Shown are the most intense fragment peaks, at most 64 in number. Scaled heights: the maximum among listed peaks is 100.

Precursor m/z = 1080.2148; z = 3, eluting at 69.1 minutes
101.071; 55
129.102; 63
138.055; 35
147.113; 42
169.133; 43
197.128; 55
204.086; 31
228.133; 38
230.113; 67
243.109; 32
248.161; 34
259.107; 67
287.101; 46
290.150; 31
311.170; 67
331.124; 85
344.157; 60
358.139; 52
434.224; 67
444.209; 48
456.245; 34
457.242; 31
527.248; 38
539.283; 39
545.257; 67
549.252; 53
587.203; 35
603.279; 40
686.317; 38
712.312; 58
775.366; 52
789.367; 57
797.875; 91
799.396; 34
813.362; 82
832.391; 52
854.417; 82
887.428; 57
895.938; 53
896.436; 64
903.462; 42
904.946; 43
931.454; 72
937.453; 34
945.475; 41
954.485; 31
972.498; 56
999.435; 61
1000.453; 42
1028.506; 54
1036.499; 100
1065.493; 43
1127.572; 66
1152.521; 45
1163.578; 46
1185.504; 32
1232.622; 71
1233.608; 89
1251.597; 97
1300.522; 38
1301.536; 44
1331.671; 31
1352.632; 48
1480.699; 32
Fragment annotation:
- y(5)+, 434.224
- y(11)+, 1036.499
- y(13)+ +PV, 1232.622
- y(14)+ +V, 1331.671
- b(3)+ +SDQ, 331.124
- b(4)+ +L, 444.209
- b(5)+ +T, 545.257
- b(10)+, 1065.493
- b(11)+ +S, 1152.521
- b(12)+ +V, 1251.597
- b(13)+ +T, 1352.632
- b(14)+ +Q, 1480.699
- b(15)++ +N, 797.875
- b(16)++ +I, 854.417
- b(17)++ +T, 904.946
- b(18)++ +V, 954.485
- y(11)-CH4SO+, 972.498
- b(5)-H2O+, 527.248
- b(15)-NH3++, 789.367
- b(17)-H2O++, 895.938
- b(17)-NH3++, 896.436
- b(18)-H2O++, 945.475
- int(AGV), 228.133
- int(TAG), 230.113
- int(TQN), 344.157
- int(PSTGL), 456.245
- int(TQNI), 457.242
- int(PVPSTG), 539.283
- int(PSTGLM(ox)), 603.279
- Imm-Q, 101.071
Proposed sequence: SDQLTPHSQASVTQNITVVPVPSTGLM(ox)TAGVS
Estimated confidence: likely, 80%
Close rivals: SDQLTPHSQASVTQNITVVPVP(ox)STGLMTAGVS [unlikely, 10%]
The doubt is over which residue is modified.
Protein: Zinc finger protein 384 (ZNF384, Q8TF68)
Organism: Homo sapiens

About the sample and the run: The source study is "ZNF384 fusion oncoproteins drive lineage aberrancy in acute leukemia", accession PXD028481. In terms of species, the sample is from Homo sapiens. Recorded for this sample: extract: RIME chromatin immunoprecipitation. Proteins were digested with trypsin. Run on Q Exactive, fragmented with HCD.